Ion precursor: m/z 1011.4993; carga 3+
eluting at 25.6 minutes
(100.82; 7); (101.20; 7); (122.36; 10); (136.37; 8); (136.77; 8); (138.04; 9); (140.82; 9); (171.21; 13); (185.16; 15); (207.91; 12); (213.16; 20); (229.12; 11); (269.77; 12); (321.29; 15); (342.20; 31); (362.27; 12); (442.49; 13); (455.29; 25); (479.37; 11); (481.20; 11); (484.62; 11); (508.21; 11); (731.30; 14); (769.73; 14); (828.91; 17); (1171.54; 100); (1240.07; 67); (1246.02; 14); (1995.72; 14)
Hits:
1. LVEIVHPSQEEDRHSNASQSLC[+57.0215]EIVR (low, 60%)
Measured neutral mass: 3031.476 Da
Peaks accounted for:
  185.16 a2
  213.16 b2
  229.12 int. VE
  342.20 b3
  455.29 b4
  828.91 y14²⁺
  1171.54 y20²⁺
  1240.07 y21²⁺

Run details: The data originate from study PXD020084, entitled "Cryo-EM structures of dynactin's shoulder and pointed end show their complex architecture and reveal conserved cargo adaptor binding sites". Species of origin: Homo sapiens. Structural study of the dynactin complex combining cryo-EM with crosslinking mass spectrometry to build models of the shoulder and pointed end. Purified dynactin was crosslinked with BS3, digested, and crosslinked peptides were enriched by strong cation exchange and size exclusion chromatography fractionation before LC-MS/MS; crosslinks support subunit assignment. Recorded for this sample: run type: fraction series; material: purified dynactin complex from brain; treatment: BS3 crosslinking; dose: 1.5 mM BS3; time: 2 hours crosslinking at 4 °C; extract: peptide size exclusion crosslink enrichment; fraction: SEC fraction 9. Digestion enzyme: trypsin. The instrument was Orbitrap Fusion Lumos.